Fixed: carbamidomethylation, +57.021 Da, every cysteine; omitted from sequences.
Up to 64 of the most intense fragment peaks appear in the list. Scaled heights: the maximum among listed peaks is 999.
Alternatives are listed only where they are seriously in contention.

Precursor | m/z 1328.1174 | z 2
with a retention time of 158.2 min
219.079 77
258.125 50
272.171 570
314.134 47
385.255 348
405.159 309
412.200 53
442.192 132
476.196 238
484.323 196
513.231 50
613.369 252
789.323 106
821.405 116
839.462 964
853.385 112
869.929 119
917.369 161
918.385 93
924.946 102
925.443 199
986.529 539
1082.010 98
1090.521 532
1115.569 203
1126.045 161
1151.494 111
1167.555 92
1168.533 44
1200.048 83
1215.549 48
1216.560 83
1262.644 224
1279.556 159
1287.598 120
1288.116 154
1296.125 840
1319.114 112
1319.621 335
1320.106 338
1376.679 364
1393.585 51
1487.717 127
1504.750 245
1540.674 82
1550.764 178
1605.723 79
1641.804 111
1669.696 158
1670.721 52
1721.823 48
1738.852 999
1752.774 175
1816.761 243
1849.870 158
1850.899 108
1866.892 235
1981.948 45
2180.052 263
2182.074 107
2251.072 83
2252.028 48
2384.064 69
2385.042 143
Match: AWM[Oxidation]APTDQPHQNFEFPEEVLPR
Est. probability: 99%
Modifications: oxidation on M3
Cleavages seen: 17 of 21
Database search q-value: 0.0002
Precursor neutral mass: 2654.220 Da
Annotation: 272.171 is y2 +PR, 385.255 is y3 +L, 484.323 is y4 +V, 613.369 is y5 +E, 839.462 is y7 +PE, 986.529 is y8 +F, 1115.569 is y9 +E, 1262.644 is y10 +F, 1376.679 is y11 +N, 1504.750 is y12 +Q, 1641.804 is y13 +H, 821.405 is y13++, 1738.852 is y14 +P, 869.929 is y14++, 1866.892 is y15 +Q, 1981.948 is y16 +D, 2180.052 is y18 +PT, 1090.521 is y18++, 2251.072 is y19 +A, 1126.045 is y19++, 258.125 is b2 +AW, 405.159 is b3 +M[Oxidation], 476.196 is b4 +A, 789.323 is b7 +PTD, 917.369 is b8 +Q, 1151.494 is b10 +PH, 1279.556 is b11 +Q, 1393.585 is b12 +N, 1540.674 is b13 +F, 1669.696 is b14 +E, 1816.761 is b15 +F, 2384.064 is b20, 1487.717 is y12-NH3, 1721.823 is y14-NH3, 1849.870 is y15-NH3, 924.946 is y15-H2O++, 925.443 is y15-NH3++, 1082.010 is y18-NH3++, 412.200 is b4-CH4SO, 853.385 is b8-CH4SO, 1215.549 is b11-CH4SO, 1752.774 is b15-CH4SO, 1296.125 is precursor-CH4SO++, 1319.114 is precursor-H2O++, 1319.621 is precursor-NH3++, 219.079 is M[Oxidation]A internal, 314.134 is PTD internal, 442.192 is PTDQ internal

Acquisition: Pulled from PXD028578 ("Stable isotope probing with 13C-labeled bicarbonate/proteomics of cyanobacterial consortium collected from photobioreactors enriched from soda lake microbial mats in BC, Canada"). The sample derives from Phormidium sp. OSCR. Sample conditions: material: cell pellet; treatment: 13C-bicarbonate (2% 13C); setting: stirred photobioreactor, 16:8 h light:dark. Proteolysis was carried out with trypsin. Instrument: Q Exactive; fragmentation: HCD.